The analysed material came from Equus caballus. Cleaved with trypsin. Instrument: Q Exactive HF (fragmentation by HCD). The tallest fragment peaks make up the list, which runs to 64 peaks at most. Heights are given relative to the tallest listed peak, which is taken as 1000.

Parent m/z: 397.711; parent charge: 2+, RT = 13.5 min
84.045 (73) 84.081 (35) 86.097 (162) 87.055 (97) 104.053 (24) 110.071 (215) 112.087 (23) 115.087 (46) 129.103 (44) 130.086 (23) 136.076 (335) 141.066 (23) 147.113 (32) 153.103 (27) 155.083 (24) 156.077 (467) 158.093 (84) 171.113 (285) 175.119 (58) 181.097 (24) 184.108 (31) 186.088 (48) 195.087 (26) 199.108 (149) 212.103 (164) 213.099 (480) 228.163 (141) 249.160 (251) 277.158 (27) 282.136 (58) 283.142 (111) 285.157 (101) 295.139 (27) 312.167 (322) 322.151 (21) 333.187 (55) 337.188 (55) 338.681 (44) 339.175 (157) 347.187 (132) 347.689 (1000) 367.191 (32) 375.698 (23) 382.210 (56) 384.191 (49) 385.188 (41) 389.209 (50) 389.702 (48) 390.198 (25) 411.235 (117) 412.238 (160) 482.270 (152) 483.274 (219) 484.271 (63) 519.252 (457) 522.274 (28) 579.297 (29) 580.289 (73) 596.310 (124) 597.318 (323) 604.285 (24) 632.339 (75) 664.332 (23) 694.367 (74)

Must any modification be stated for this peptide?
None.

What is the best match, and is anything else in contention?
TPNAVVGH (confidence 99%)

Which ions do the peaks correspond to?
ion	m/z
Imm-N	87.055
Imm-H	110.071
y1	156.077
a2	171.113
b2-H2O	181.097
y2-H2O	195.087
b2	199.108
y2	213.099
internal-PNA	283.142
a3	285.157
b3-H2O	295.139
y3	312.167
y7^2+	347.187
internal-PNAV	382.210
b4	384.191
y4	411.235
y5	482.270
y6	596.310

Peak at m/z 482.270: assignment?
Ion y5 is the peak at m/z 482.270: the last 5 residues (AVVGH), charge 1+.

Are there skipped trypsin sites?
No missed cleavages.

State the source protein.
Cysteine-rich secretory protein 3 (CRISP3, O19010), residues 131 to 138 (not unique: other genes encoding it, 1).

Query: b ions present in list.
b2 and b4.